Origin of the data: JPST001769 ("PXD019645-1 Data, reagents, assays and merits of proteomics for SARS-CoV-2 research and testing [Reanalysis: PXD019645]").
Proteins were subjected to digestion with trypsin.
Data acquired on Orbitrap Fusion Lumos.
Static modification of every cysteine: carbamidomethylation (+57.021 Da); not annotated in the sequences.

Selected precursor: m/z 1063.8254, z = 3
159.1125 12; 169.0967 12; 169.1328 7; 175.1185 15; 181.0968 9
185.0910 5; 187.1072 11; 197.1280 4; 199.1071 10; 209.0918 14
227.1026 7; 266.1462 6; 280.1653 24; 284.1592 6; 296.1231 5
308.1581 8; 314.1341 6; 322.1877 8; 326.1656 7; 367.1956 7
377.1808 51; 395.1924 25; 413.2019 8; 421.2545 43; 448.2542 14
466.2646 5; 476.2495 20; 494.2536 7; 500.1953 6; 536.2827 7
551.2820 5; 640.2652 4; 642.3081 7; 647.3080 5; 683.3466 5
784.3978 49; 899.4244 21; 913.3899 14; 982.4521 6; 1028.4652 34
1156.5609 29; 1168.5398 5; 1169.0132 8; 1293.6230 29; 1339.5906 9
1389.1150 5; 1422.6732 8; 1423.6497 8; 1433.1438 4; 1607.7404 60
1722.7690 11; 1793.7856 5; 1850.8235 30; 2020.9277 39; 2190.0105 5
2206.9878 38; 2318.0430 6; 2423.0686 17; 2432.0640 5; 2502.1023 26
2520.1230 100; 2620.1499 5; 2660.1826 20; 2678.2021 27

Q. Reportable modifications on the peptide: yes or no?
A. No reportable modification.

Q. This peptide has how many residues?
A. Peptide length = 30 residues.

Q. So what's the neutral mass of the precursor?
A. Using (m/z − 1.00728) × 3, the mass is 3188.454 Da.

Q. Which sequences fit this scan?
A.
1) EPVSVGTPSEGEGLGADGQEHKEDTFDVFR (very high)

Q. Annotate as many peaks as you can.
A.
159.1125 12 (internal VS-CO); 169.0967 12 (internal VS-H2O); 169.1328 7 (internal PV-CO); 175.1185 15 (y1); 181.0968 9 (unknown)
185.0910 5 (internal PS); 187.1072 11 (internal VS); 197.1280 4 (internal PV); 199.1071 10 (a2); 209.0918 14 (b2-H2O)
227.1026 7 (b2); 266.1462 6 (unknown); 280.1653 24 (unknown); 284.1592 6 (internal PVS); 296.1231 5 (internal PSE-H2O)
308.1581 8 (b3-H2O); 314.1341 6 (internal PSE); 322.1877 8 (y2); 326.1656 7 (b3); 367.1956 7 (unknown)
377.1808 51 (unknown); 395.1924 25 (b4-H2O); 413.2019 8 (b4); 421.2545 43 (y3); 448.2542 14 (unknown)
466.2646 5 (unknown); 476.2495 20 (unknown); 494.2536 7 (b5-H2O); 500.1953 6 (internal PSEGE); 536.2827 7 (y4)
551.2820 5 (b6-H2O); 640.2652 4 (unknown); 642.3081 7 (unknown); 647.3080 5 (y10^2); 683.3466 5 (y5)
784.3978 49 (y6); 899.4244 21 (y7); 913.3899 14 (unknown); 982.4521 6 (y17^2); 1028.4652 34 (y8)
1156.5609 29 (y9); 1168.5398 5 (y21^2); 1169.0132 8 (unknown); 1293.6230 29 (y10); 1339.5906 9 (y25^2)
1389.1150 5 (y26^2); 1422.6732 8 (y11); 1423.6497 8 (y27-H2O^2); 1433.1438 4 (unknown); 1607.7404 60 (y13)
1722.7690 11 (y14); 1793.7856 5 (y15); 1850.8235 30 (y16); 2020.9277 39 (y18); 2190.0105 5 (unknown)
2206.9878 38 (y20); 2318.0430 6 (y21-H2O); 2423.0686 17 (y22); 2432.0640 5 (unknown); 2502.1023 26 (y23-H2O)
2520.1230 100 (y23); 2620.1499 5 (unknown); 2660.1826 20 (y25-H2O); 2678.2021 27 (y25)

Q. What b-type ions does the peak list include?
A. b2, b3 and b4.

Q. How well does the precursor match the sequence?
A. +0.3 ppm, based on a calculated m/z of 1063.8251.

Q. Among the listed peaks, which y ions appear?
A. y1, y2, y3, y4, y5, y6, y7, y8, y9, y10, y11, y13, y14, y15, y16, y17, y18, y20, y21, y22, y23, y25 and y26.

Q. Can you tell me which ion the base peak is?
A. The ion y23 accounts for m/z 2520.1230: the last 23 residues (PSEGEGLGADGQEHKEDTFDVFR), charge 1+.